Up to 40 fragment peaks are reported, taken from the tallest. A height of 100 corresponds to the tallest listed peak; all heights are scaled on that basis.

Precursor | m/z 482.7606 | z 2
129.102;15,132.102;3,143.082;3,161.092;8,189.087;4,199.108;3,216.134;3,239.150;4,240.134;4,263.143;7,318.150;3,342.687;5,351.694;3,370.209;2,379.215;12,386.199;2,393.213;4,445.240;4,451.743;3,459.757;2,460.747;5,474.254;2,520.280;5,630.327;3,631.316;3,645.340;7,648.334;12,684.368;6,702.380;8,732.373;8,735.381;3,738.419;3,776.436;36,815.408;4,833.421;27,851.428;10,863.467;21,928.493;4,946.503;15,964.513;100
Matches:
* TSKQKEML [99%]
Modified residues: none; Monoisotopic mass: 963.5059 Da; Precursor error: +0.8 ppm; Intensity explained: 70%; Bond coverage: 6 of 7; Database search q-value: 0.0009; Taxon: Homo sapiens; Neutral mass: 963.507 Da; Residues whose order the peaks leave open: K5-E6
Explained peaks:
132.102 → y1+
161.092 → a2+
189.087 → b2+
216.134 → internal-SK
263.143 → y2+
342.687 → b6-H2O++
351.694 → b6++
445.240 → b4+
520.280 → y4+
630.327 → y5-H2O+
631.316 → y5-NH3+
648.334 → y5+
684.368 → b6-H2O+
702.380 → b6+
776.436 → y6+
815.408 → b7-H2O+
833.421 → b7+
863.467 → y7+
964.513 → parent+

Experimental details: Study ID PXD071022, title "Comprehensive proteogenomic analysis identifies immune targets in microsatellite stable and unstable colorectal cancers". Biological source: Homo sapiens. Recorded for this sample: material: primary tumor tissue (colon); clinical group: colorectal signet ring cell carcinoma; extract: HLA class I peptides (W6/32 immunoprecipitation). The experiment did not involve protease digestion of the sample. Acquisition instrument: Orbitrap Ascend.